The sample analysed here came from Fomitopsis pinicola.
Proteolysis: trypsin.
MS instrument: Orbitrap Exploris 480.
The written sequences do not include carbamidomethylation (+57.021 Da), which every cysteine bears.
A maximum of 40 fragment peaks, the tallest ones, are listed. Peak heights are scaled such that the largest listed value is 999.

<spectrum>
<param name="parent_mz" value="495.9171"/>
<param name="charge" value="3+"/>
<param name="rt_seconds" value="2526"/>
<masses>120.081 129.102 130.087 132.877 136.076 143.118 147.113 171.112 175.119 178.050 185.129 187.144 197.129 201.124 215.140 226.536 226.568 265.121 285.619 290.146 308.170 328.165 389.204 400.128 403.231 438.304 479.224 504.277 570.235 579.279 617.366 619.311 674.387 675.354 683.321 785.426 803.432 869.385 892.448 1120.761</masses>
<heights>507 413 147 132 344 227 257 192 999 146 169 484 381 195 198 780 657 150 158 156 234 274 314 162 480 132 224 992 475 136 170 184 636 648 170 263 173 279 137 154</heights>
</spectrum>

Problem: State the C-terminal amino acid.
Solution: It is arginine (R).

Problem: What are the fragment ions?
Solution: 175.119 [y1 +R], 290.146 [y2 +D], 403.231 [y3 +L], 504.277 [y4 +T], 617.366 [y5 +L], 674.387 [y6 +G], 803.432 [y7 +E], 171.112 [b2 +VA], 308.170 [b3 +H], 570.235 [b5 +M(+15.99)D], 285.619 [b5(2+)], 683.321 [b6 +I], 869.385 [b8 +EG], 785.426 [y7-H2O], 143.118 [a2], 187.144 [internal LT-CO], 197.129 [internal LT-H2O], 215.140 [internal LT], 400.128 [internal HM(+15.99)D]

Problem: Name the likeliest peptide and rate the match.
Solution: VAHM(+15.99)DIEGLTLDR, firm

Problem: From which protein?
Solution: Argininosuccinate synthase (DAEQUDRAFT_764372, A0A165RIP2, Daedalea quercina), residues 293 to 305; the same sequence is also encoded elsewhere (other genes: 1).

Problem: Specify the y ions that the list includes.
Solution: y1, y2, y3, y4, y5, y6 and y7.

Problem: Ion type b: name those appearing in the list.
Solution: b2, b3, b5, b6 and b8.

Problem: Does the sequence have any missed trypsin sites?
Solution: No, none.